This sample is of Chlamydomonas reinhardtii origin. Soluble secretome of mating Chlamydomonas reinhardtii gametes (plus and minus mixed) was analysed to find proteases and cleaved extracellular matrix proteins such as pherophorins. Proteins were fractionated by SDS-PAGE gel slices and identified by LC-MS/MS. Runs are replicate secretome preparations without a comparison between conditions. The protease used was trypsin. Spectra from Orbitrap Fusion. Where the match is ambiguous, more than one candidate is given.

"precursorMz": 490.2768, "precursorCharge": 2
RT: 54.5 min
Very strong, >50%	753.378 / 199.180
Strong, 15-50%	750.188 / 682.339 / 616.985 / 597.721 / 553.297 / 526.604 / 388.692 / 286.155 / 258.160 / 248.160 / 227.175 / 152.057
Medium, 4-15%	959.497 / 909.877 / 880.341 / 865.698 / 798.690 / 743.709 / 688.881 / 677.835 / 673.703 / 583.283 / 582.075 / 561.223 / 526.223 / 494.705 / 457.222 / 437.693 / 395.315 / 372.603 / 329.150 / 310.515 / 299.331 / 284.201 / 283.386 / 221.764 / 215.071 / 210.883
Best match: LIAEGTFTK - 99%
Formula: C45H74N10O14
Theoretical neutral mass: 978.5386 Da
Precursor error: +0.5 ppm
Share of listed intensity explained: 33%
Bond coverage: 4 of 8
Protein: 2-oxoglutarate dehydrogenase, mitochondrial (CHLRE_12g537200v5, A0A2K3D581)
Location: 541-549
Observed mass: 978.539 Da
Residues the ladder does not order: G5-F7, T8-K9
Assignments:
a2	199.180
b2	227.175
y2	248.160
y5	553.297
y6	682.339
y7	753.378